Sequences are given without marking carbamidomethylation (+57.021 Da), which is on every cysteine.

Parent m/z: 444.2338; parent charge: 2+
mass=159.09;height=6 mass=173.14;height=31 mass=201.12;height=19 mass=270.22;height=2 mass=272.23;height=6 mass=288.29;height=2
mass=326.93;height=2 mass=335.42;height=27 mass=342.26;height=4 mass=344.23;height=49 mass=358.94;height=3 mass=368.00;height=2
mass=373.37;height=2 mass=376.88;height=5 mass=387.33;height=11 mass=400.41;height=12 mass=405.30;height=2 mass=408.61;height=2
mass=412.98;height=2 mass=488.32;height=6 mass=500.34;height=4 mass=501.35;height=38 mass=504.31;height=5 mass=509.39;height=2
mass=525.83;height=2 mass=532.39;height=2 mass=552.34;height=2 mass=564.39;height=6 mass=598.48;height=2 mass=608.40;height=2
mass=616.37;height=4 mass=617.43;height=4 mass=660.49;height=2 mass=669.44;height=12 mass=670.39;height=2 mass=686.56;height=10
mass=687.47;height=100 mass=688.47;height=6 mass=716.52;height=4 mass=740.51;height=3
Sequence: SLWTQSR[Label:13C(6)15N(4)] (very high, 98%)
Modified residues: a heavy SILAC label on R7; Error: -0.7 ppm; Share of listed intensity explained: 81%; Protein match: LIM domain and actin-binding protein 1 (Lima1, Q9ERG0); Protein positions: 211-217; Precursor neutral mass: 886.453 Da
Ion assignments: 272.23 [y2 +SR[Label:13C(6)15N(4)]]; 400.41 [y3 +Q]; 501.35 [y4 +T]; 687.47 [y5 +W]; 344.23 [y5^2]; 201.12 [b2 +SL]; 387.33 [b3 +W]; 488.32 [b4 +T]; 616.37 [b5 +Q]; 669.44 [y5-H2O]; 335.42 [y5-H2O^2]; 173.14 [a2]; 159.09 [Imm-W]; 688.47 [y5 M+1]

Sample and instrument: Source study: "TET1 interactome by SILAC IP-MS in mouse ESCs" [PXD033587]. The sample originates from Mus musculus. Protease: trypsin. Recorded with CID fragmentation (instrument: LTQ Orbitrap Velos). Low-resolution MS/MS; allow 0.5 m/z on fragment masses.